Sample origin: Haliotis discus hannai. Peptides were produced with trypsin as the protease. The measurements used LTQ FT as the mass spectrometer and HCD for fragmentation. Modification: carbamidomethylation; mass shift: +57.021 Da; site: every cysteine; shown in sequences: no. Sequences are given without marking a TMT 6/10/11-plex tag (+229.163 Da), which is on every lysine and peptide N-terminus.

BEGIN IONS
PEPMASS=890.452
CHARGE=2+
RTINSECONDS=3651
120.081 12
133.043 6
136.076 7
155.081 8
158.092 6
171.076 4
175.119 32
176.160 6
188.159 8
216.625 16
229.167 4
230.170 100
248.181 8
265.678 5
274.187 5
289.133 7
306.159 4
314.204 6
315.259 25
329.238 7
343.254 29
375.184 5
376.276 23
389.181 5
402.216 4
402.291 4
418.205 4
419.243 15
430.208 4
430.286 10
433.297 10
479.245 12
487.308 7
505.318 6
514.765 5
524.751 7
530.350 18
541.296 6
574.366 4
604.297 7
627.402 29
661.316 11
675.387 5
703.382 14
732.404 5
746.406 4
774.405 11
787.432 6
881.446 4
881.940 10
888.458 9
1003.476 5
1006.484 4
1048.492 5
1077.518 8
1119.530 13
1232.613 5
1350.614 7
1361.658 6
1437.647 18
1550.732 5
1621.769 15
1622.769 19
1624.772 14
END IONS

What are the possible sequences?
LSGSEANCAIELMR, 0.99

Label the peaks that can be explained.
{"133.043": "imm(C(cam))", "158.092": "y1-NH3", "175.119": "y1", "230.170": "whole tag", "289.133": "y2-NH3", "306.159": "y2", "315.259": "a1", "343.254": "b1", "402.216": "y3-NH3", "402.291": "a2", "419.243": "y3", "430.286": "b2", "487.308": "b3", "675.387": "a5", "703.382": "b5", "732.404": "y6", "881.446": "p-H2O++", "881.940": "p-NH3++", "888.458": "b7", "1006.484": "y8", "1048.492": "b8", "1077.518": "y9", "1119.530": "b9", "1232.613": "b10", "1350.614": "y12", "1361.658": "b11", "1437.647": "y13"}

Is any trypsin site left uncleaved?
No missed cleavages.

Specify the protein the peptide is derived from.
Hemocyanin type 1 (A0A7R6RYX0), residues 1916 to 1929.